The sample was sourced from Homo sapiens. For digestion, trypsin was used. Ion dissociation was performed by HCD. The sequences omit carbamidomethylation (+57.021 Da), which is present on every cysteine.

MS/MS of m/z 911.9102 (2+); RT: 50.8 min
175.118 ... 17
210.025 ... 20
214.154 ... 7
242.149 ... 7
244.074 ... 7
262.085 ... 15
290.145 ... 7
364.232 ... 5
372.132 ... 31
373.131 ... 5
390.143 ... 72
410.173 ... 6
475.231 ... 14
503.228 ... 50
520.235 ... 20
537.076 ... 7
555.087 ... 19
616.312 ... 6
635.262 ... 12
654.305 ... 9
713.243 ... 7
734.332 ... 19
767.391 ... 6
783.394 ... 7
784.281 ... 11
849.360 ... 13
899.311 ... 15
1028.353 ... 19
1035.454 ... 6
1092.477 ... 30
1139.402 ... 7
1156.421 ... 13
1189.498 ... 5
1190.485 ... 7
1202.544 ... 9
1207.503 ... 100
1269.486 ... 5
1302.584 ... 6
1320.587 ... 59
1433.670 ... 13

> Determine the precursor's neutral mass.
The expression (m/z − 1.00728) × 2 evaluates to 1821.806 Da.

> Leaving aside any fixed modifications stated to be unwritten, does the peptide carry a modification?
Yes, namely deamidation on N6.

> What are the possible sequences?
CTQIIN(deam)GSVDVDTEDR (confidence 99%)

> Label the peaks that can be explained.
175.118: y1, 214.154: int QI-CO, 242.149: int QI, 244.074: b2-H2O, 262.085: b2, 290.145: y2, 372.132: b3-H2O, 390.143: b3, 475.231: a4, 503.228: b4, 520.235: y4, 616.312: b5, 635.262: y5, 734.332: y6, 849.360: y7, 1035.454: y9, 1092.477: y10, 1189.498: y11-H2O, 1190.485: y11-NH3, 1207.503: y11, 1302.584: y12-H2O, 1320.587: y12, 1433.670: y13

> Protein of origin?
ARL14 effector protein (ARL14EP, Q8N8R7), residues 119 to 134.